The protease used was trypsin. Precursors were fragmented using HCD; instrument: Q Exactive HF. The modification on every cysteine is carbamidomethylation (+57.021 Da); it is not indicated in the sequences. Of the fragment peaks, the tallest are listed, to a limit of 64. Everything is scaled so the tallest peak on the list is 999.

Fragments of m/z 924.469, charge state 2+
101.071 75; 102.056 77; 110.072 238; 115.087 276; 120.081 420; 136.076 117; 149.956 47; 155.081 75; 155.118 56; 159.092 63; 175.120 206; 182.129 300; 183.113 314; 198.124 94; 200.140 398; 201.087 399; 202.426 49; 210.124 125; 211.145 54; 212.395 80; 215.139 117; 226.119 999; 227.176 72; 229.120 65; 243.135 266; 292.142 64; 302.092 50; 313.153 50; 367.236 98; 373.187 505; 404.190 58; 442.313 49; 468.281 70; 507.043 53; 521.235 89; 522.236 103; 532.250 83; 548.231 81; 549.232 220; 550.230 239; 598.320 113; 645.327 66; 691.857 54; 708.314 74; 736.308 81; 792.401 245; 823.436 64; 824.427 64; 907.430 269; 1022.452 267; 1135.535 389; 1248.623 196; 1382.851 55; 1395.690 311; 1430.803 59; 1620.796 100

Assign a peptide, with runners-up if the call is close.
QVPQFILDDFIQNDR
How sure: 0.99
Next best: nothing close

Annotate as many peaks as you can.
101.07,a1
120.08,immonium F
175.12,y1
200.14,a2
210.12,b2-18
373.19,int PQF
404.19,y3
532.25,y4
645.33,y5
792.40,y6
907.43,y7
1022.45,y8
1135.54,y9
1248.62,y10
1395.69,y11
1620.80,y13

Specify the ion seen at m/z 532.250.
The ion observed at m/z 532.250 is y4. It represents the last 4 residues (QNDR), charge 1+.

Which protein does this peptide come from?
ATP-dependent RNA helicase A (DHX9, Q08211), residues 420 to 434.

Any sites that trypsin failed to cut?
Zero missed sites.